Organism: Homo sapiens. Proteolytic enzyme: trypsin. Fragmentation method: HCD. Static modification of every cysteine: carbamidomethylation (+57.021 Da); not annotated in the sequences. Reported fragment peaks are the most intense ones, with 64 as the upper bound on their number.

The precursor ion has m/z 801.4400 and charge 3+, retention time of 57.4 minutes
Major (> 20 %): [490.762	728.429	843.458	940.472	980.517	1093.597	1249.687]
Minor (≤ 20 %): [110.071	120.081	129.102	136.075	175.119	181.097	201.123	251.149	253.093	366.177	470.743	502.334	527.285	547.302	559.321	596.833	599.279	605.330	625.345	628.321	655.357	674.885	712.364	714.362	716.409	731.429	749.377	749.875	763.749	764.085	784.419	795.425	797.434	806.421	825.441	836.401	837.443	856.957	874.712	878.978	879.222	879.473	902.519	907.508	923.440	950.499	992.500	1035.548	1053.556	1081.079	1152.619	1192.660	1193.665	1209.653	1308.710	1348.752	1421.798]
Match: (ac)-AKDQDILDLVGVLHDPETLLR - high, 90%
Formula: C106H176N28O35
Calculated monoisotopic mass: 2401.2853 Da
Precursor mass error: +5.4 ppm
Bond coverage: 12 of 20
Organism: Homo sapiens
Observed mass: 2401.298 Da
Order taken from the database: D3-D8, P16-E17, T18-L20
Identified fragments:
| m/z | ion |
|---|---|
| 175.12 | y1 |
| 502.33 | y4 |
| 728.43 | y6 |
| 843.46 | y7 |
| 980.52 | y8 |
| 490.76 | y8++ |
| 1093.60 | y9 |
| 547.30 | y9++ |
| 1192.66 | y10 |
| 596.83 | y10++ |
| 1249.69 | y11 |
| 625.35 | y11++ |
| 1348.75 | y12 |
| 674.89 | y12++ |
| 731.43 | y13++ |
| 1081.08 | y19++ |
| 763.75 | y20+++ |
| 655.36 | b12++ |
| 825.44 | y7-H2O |
| 923.44 | b8-H2O |
| 992.50 | b18-H2O++ |
| 795.43 | precursor-H2O+++ |
| 251.15 | internal LH |
| 253.09 | internal HD |
| 366.18 | internal LHD |
| 110.07 | H immonium |
| 764.09 | y20+++ 13C |